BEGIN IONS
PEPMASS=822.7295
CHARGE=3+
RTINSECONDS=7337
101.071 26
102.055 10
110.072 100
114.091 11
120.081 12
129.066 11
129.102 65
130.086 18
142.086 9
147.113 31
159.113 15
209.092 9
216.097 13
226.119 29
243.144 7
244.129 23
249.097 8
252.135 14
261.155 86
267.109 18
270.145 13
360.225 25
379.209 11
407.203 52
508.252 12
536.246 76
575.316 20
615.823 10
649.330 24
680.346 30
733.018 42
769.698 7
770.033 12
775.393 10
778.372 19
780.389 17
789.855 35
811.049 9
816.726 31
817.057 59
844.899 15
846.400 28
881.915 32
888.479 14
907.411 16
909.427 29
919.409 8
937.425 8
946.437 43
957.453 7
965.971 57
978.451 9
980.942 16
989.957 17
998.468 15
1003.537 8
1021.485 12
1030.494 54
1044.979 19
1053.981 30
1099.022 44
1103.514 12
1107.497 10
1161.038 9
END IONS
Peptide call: [+27.9949]-IQHELEEAEERADIAESQVNK
Reliability: 45%
Alternatives: [+27.9949]-LQHELEEAEERADIAESQVNK [45%]
Mass alone cannot separate the I and L versions.
Ion assignments for the first candidate:
  110.07 imm(H)
  261.16 y2
  536.25 b4
  129.10 y1-H2O
  817.06 p-NH3^3+
  965.97 y17^2+
  1030.49 y18^2+
  407.20 b3
  1099.02 y19^2+
  946.44 b16^2+
  733.02 y19^3+
  789.86 b13^2+
  881.92 b15^2+
  147.11 y1
  816.73 p-H2O^3+
  680.35 y12^2+
  1053.98 b18^2+
  909.43 y16^2+
  846.40 b14^2+
  101.07 imm(Q)
  360.23 y3
  649.33 b5
  244.13 y2-NH3
  575.32 y5
  778.37 b6
  1044.98 b18-H2O^2+
  130.09 y1-NH3
  267.11 int HE
  780.39 y14^2+
  989.96 b17^2+
  980.94 b17-H2O^2+
  907.41 b7
  888.48 y8
  252.14 b2-H2O
  216.10 int SQ
  270.15 b2
  1021.49 y18-H2O^2+
  1103.51 b19^2+
  508.25 a4
  114.09 a1
  379.21 a3
  1107.50 b9
  102.06 imm(E)
  775.39 y7
  615.82 y11^2+
  142.09 b1
  978.45 b8
  249.10 int HE-H2O
  937.43 b16-H2O^2+
  243.14 y2-H2O
  957.45 y17-NH3^2+

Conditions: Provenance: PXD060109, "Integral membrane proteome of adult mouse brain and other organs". Taxonomy: Mus musculus. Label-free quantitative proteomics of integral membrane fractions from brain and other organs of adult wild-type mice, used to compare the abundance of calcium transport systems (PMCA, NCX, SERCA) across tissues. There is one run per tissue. Sample conditions: genotype: wild type; material: skeletal muscle; extract: integral membrane fraction (carbonate-extracted); time: adult. The digestion used trypsin.